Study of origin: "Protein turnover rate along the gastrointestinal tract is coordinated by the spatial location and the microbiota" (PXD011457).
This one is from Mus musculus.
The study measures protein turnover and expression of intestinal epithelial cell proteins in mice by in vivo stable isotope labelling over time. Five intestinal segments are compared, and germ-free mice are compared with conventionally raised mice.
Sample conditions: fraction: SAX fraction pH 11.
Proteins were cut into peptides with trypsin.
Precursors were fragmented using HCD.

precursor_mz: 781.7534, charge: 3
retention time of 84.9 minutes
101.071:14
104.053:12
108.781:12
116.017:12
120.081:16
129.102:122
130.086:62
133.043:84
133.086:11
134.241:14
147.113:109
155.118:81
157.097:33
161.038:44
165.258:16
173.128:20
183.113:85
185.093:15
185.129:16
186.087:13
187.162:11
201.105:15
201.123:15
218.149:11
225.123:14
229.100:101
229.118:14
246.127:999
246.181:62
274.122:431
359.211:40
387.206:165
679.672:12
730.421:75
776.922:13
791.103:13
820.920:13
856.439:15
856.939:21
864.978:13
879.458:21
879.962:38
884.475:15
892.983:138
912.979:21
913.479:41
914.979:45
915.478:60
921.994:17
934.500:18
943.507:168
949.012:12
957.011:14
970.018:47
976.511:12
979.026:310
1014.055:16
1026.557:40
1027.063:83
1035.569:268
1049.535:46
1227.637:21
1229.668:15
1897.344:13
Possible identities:
  C(cam)LIATGGTPRSLSAIDRAGAEVK [90%]
Chemical formula: C98H171N31O33S
Theoretical neutral mass: 2342.2376 Da
Matched intensity: 80%
Bond coverage: 7 of 22
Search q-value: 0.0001
Taxon: Mus musculus
Order taken from the database: C1-L2, G6-D16, R17-E21
Fragment matches: {"129.102": "y1-H2O", "130.086": "y1-NH3", "133.043": "a1", "147.113": "y1", "173.128": "SL-CO internal", "183.113": "SL-H2O internal", "185.129": "IA internal", "201.123": "SL internal", "229.118": "ID internal", "246.127": "a2", "246.181": "y2", "274.122": "b2", "359.211": "a3", "387.206": "b3", "730.421": "y7", "776.922": "y15-NH3^2", "884.475": "y18-NH3^2", "892.983": "y18^2", "934.500": "y19-H2O^2", "943.507": "y19^2", "970.018": "y20-H2O^2", "976.511": "b20-NH3^2", "979.026": "y20^2", "1026.557": "y21-H2O^2", "1027.063": "y21-NH3^2", "1035.569": "y21^2", "1049.535": "b21^2"}